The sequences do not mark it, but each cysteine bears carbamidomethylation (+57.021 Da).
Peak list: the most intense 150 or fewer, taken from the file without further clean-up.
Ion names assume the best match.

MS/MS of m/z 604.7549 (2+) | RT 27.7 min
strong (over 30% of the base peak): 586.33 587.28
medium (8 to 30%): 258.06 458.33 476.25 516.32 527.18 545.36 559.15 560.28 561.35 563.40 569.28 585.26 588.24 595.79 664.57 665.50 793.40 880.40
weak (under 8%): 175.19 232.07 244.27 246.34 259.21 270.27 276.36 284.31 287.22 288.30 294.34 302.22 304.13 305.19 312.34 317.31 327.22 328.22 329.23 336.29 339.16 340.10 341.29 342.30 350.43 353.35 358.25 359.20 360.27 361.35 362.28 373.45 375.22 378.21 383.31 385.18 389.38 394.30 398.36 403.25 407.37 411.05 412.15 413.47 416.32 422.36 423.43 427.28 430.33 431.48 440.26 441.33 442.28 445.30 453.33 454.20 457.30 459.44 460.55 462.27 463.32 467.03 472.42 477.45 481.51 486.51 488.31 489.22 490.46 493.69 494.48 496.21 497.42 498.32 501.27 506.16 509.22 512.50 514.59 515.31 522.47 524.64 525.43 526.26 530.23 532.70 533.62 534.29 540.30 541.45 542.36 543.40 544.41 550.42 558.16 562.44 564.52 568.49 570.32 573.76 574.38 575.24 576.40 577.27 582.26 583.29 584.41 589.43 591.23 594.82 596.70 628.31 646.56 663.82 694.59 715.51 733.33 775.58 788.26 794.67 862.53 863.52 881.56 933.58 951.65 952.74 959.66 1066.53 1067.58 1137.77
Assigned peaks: 175.19 y1 | 476.25 y4 | 563.40 y5 | 664.57 y6 | 793.40 y7 | 880.40 y8 | 1066.53 y10 | 569.28 y11^2+ | 258.06 b3 | 329.23 b4 | 416.32 b5 | 545.36 b6 | 733.33 b8 | 458.33 y4-H2O | 398.36 b5-H2O | 527.18 b6-H2O | 628.31 b7-H2O | 595.79 p-H2O^2+ | 477.45 y4 M+1 | 564.52 y5 M+1 | 665.50 y6 M+1 | 881.56 y8 M+1 | 1067.58 y10 M+1
Best hit: AADASETSDEGR
Assignment confidence: 0.99
PTMs: none
Elemental formula: C45H73N15O24
Monoisotopic mass: 1207.4953 Da
Error: -0.0 ppm
Share of listed intensity explained: 27%
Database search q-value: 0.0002
Protein match: OB-fold nucleic acid binding domain protein (MXAN_2808, Q1D8J8)
Residues: 246-257
Taxon: Myxococcus xanthus
Order taken from the database: D9-G11

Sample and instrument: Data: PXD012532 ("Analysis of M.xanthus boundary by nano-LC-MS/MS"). Derived from Myxococcus xanthus DK 1622. Proteomics of Myxococcus xanthus colony boundaries formed between wild-type DK1622 and the incompatible immunity mutant ΔMXAN_0049 on agar plates. Cells from the boundary zone are compared with cells from non-boundary interaction zones (DK1622 against DK1622 and ΔMXAN_0049 against ΔMXAN_0049), with three biological replicates each. Digest: trypsin. Run on LTQ Orbitrap Velos, fragmented with CID. Expect fragment mass errors of up to 0.5 m/z.